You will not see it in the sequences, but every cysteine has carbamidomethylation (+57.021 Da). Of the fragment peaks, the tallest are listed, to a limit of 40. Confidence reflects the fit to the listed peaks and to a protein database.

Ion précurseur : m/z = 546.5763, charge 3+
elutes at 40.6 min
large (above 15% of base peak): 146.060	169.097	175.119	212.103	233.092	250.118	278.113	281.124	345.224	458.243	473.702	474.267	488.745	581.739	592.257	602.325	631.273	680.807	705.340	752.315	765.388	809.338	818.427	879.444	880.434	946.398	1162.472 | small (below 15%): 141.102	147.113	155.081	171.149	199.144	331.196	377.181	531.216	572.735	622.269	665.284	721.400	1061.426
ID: NYVVTDHGSCVRAC
Estimated probability: 99%
Mods: only the fixed ones
Formula: C66H104N22O23S2
Calculated mass: 1636.7086 Da
Mass error: -0.9 ppm
Bonds covered: 8 of 13
Source protein: Epidermal growth factor receptor (EGFR, P00533)
Location: 298-311
Protein's organism: Homo sapiens
Peaks accounted for:
y5: 665.284
y6: 752.315
y7: 809.338
y8: 946.398
y8^2: 473.702
y9: 1061.426
y9^2: 531.216
y10: 1162.472
y10^2: 581.739
y11^2: 631.273
y12^2: 680.807
b2: 278.113
b3: 377.181
y10-18^2: 572.735
y11-18^2: 622.269
b4-18: 458.243
a2: 250.118
VV-28 internal: 171.149
VV internal: 199.144

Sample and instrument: The sample analysed here came from Homo sapiens. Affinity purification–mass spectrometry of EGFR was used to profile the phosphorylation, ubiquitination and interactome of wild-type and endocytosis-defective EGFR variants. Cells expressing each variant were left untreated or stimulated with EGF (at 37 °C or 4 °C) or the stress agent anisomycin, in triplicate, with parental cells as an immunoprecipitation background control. Experimental condition: material: cells; genotype: wild type EGFR; extract: EGFR immunoprecipitate; method: AP-MS, Q Exactive. The technique used to fragment the peptides was HCD.